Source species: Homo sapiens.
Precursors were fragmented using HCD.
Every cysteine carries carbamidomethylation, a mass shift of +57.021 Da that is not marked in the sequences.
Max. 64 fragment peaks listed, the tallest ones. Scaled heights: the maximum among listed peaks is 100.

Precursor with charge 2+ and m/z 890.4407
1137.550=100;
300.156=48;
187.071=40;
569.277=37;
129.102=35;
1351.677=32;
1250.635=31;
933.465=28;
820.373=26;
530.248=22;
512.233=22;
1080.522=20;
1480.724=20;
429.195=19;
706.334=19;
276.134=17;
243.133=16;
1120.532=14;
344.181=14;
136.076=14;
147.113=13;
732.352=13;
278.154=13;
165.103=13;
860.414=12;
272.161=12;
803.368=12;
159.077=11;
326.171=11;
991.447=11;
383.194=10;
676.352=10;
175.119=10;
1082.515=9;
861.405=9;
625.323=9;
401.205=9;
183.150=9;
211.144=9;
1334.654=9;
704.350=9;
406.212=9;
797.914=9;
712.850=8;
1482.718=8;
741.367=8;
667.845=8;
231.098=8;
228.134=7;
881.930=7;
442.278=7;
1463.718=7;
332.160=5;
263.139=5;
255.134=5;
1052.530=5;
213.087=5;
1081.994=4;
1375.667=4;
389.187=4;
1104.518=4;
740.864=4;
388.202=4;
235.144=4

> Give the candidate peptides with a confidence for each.
DALETLGFLNHYQMK
Posterior probability: 99%

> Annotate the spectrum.
129.102 [y1-H2O], 136.076 [imm(Y)], 147.113 [y1], 159.077 [a2], 187.071 [b2], 213.087 [ET-H2O internal], 228.134 [LN internal], 231.098 [ET internal], 243.133 [LE internal], 272.161 [a3], 278.154 [y2], 300.156 [b3], 326.171 [LET-H2O internal], 344.181 [LET internal], 388.202 [y3-H2O], 389.187 [y3-NH3], 401.205 [a4], 406.212 [y3], 429.195 [b4], 512.233 [b5-H2O], 530.248 [b5], 569.277 [y4], 625.323 [b6-H2O], 676.352 [y11(2+)], 706.334 [y5], 732.352 [y12-NH3(2+)], 740.864 [y12(2+)], 820.373 [y6], 881.930 [prec-NH3(2+)], 933.465 [y7], 1080.522 [y8], 1120.532 [y9-NH3], 1137.550 [y9], 1250.635 [y10], 1334.654 [y11-NH3], 1351.677 [y11], 1463.718 [y12-NH3], 1480.724 [y12]

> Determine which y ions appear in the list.
y1, y2, y3, y4, y5, y6, y7, y8, y9, y10, y11 and y12.

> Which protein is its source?
Heterogeneous nuclear ribonucleoprotein L (HNRNPL, P14866), residues 554 to 568.

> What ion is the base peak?
m/z 1137.550 is labelled y9, which refers to the last 9 residues (GFLNHYQMK), charge 1+.